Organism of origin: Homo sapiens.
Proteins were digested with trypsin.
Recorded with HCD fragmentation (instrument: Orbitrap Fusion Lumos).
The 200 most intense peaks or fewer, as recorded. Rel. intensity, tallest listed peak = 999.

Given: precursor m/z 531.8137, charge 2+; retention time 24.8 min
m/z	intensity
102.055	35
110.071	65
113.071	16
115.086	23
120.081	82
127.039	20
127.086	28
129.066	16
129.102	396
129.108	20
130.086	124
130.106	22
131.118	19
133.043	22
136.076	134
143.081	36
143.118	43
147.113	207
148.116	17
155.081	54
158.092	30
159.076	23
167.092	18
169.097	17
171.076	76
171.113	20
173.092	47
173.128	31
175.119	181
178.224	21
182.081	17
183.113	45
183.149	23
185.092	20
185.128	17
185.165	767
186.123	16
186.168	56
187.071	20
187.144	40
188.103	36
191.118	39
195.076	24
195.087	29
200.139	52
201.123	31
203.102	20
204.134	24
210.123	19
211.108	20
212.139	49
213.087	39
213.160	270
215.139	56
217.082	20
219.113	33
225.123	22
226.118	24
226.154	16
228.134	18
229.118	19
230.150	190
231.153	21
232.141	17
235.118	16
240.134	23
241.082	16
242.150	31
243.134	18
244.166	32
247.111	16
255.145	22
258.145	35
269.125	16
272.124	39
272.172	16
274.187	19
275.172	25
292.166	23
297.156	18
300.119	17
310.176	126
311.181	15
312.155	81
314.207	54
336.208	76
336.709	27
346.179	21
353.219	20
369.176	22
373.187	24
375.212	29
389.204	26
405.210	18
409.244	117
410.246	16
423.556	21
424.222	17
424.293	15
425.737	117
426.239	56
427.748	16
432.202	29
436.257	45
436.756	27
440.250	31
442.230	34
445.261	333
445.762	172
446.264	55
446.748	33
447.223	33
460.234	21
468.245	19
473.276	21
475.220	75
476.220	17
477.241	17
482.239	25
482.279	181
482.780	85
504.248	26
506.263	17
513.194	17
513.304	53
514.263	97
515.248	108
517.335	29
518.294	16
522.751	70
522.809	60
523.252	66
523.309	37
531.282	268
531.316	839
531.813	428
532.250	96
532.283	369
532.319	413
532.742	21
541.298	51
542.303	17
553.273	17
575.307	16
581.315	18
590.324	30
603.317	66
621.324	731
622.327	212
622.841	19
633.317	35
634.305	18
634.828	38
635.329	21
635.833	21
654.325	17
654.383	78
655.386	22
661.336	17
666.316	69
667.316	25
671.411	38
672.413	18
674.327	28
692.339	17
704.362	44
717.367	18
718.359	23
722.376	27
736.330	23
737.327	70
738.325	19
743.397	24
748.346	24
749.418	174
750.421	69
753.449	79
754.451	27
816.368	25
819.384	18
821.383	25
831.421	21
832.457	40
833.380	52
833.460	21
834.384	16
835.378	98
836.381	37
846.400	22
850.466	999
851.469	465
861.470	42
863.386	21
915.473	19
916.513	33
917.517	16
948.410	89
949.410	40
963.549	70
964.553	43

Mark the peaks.
y1-H2O 129.102 | y1-NH3 130.086 | y1-H2O iso1 130.106 | Imm-Y 136.076 | y1 147.113 | y1 iso1 148.116 | internal-PD-CO 185.092 | a2 185.165 | a2 iso1 186.168 | internal-IT-CO 187.144 | internal-TK-H2O 212.139 | internal-PD 213.087 | b2 213.160 | internal-IT 215.139 | internal-KP 226.154 | internal-TK 230.150 | internal-TK iso1 231.153 | y2-H2O 292.166 | y2 310.176 | y2 iso1 311.181 | internal-PDV 312.155 | b3 314.207 | y6 2+ 375.212 | y3 409.244 | y3 iso1 410.246 | b4-H2O 424.293 | y7 2+ 425.737 | y7 2+ iso1 426.239 | internal-KPDV 440.250 | internal-TKPD 442.230 | y8-H2O 2+ 473.276 | internal-PDVY 475.220 | internal-PDVY iso1 476.220 | y8 2+ 482.279 | y8 2+ iso1 482.780 | y4-H2O 506.263 | parent-H2O 2+ 522.809 | parent-H2O 2+ iso1 523.309 | parent 2+ 531.813 | parent 2+ iso1 532.319 | y5-H2O 603.317 | y5 621.324 | y5 iso1 622.327 | b6 654.383 | b6 iso1 655.386 | y6 749.418 | y6 iso1 750.421 | b7 753.449 | b7 iso1 754.451 | y7-H2O 832.457 | y7-H2O iso1 833.460 | y7 850.466 | y7 iso1 851.469 | b8 916.513 | b8 iso1 917.517 | y8 963.549 | y8 iso1 964.553

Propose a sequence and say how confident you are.
VITKPDVYK 0.99

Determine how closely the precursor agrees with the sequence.
The calculated m/z comes out at 531.8133, for an error of +0.7 ppm.

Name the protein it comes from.
Nascent polypeptide-associated complex subunit alpha (NACA, Q13765), residues 105 to 113 (not unique: other genes encoding it, 1).